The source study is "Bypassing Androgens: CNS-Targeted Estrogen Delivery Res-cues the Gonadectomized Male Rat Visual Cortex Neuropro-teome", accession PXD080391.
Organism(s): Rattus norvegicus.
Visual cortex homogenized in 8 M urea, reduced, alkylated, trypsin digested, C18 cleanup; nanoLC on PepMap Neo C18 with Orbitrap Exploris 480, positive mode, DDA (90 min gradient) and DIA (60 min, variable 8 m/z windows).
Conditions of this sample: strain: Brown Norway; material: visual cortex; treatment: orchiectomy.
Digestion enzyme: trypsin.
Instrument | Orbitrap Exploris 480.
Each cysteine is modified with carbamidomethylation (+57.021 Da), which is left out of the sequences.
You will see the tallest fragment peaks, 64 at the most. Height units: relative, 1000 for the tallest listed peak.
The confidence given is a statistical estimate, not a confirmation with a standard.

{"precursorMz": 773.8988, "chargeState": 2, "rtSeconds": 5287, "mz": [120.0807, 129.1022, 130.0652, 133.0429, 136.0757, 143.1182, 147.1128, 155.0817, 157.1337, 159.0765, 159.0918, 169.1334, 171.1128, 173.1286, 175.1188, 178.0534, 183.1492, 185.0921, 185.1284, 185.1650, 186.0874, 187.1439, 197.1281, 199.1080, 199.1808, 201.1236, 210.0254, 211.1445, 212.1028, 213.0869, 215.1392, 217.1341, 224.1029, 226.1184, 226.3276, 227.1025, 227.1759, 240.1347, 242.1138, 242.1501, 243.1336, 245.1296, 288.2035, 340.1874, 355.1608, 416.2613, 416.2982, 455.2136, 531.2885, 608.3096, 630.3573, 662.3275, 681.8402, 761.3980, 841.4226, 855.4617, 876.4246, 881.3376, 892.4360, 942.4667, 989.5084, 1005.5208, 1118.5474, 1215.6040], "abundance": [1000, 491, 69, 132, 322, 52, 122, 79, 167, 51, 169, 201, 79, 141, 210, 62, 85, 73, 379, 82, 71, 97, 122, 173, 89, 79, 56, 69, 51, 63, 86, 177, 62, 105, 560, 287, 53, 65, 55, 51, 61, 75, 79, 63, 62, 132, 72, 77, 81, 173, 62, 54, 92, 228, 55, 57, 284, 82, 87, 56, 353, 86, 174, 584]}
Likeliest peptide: IAFPELDMVDLQR
Confidence: almost certain
Close rivals: none close
Modifications: none
Molecular formula: C69H111N17O21S
Calculated mass: 1545.7861 Da
Matched intensity: 52%
Cleavages seen: 10 of 12
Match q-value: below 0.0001
Source protein: Haloacid dehalogenase like hydrolase domain containing 5 (Hdhd5, D3ZQB6)
Organism: Rattus norvegicus
Ion assignments: 120.08 [immonium F], 157.13 [a2], 175.12 [y1], 185.13 [b2], 199.11 [internal PE-CO], 215.14 [internal EL-CO], 217.13 [internal FP-CO], 227.10 [internal PE], 242.15 [internal LQ], 243.13 [internal EL], 245.13 [internal FP], 340.19 [internal PEL], 416.26 [y3], 455.21 [internal PELD], 531.29 [y4], 608.31 [y10²⁺], 630.36 [y5], 681.84 [y11²⁺], 761.40 [y6], 876.42 [y7], 989.51 [y8], 1118.55 [y9], 1215.60 [y10]